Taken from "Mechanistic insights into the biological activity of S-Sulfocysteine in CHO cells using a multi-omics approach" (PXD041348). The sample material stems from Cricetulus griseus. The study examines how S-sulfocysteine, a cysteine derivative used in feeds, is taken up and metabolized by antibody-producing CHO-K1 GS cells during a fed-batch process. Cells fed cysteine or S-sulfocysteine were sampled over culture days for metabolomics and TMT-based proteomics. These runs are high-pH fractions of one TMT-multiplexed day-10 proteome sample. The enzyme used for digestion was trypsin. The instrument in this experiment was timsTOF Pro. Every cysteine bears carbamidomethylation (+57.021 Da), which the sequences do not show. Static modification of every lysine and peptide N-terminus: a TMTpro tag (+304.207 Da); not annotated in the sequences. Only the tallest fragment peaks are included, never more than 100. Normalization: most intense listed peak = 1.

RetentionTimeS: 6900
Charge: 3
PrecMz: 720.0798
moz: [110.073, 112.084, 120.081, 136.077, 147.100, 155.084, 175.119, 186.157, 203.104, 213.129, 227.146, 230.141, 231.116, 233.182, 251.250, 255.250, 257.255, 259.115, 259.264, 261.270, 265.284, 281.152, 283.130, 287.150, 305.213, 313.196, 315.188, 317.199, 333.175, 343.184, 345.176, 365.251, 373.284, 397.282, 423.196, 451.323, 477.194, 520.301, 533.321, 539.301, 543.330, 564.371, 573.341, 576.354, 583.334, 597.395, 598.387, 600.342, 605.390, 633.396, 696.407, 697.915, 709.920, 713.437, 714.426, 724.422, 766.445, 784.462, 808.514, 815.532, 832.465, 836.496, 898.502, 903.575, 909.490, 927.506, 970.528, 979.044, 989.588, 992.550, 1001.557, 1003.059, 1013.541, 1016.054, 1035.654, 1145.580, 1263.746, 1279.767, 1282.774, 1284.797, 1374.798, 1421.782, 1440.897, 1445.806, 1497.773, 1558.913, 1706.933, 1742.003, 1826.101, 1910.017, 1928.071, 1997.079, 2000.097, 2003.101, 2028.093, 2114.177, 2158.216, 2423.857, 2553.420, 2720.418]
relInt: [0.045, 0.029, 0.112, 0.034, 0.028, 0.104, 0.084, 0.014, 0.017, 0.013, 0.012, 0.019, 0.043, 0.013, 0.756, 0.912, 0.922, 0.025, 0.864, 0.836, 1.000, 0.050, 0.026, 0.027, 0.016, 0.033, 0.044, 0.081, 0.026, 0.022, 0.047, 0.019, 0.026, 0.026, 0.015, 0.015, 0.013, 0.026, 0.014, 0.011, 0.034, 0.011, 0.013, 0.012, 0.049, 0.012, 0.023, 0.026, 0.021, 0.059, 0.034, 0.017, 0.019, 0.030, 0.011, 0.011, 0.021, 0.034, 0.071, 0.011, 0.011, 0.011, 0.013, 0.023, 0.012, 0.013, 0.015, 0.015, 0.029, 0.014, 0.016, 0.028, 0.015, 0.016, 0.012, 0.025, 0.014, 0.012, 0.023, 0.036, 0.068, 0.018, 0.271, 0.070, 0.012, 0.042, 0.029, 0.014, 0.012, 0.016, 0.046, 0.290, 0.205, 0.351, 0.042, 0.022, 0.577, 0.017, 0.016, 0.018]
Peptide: FKEMTEALGPGTIR (0.90)
Error: +2.9 ppm; Bonds covered: 7 of 13; Order not shown by the fragments: K2-E3, M4-E6, P10-I13
Ion assignments:
precursor: 2158.216
Imm-F: 120.081
y1: 175.119
b7: 1445.806
y8: 784.462
y5: 543.330
y7-NH3: 696.407
y7: 713.437
y13: 1706.933
y6: 600.342
y11: 1145.580
y8-H2O: 766.445
tag ion: 305.213
b13(2+): 992.550
b12-NH3(2+): 927.506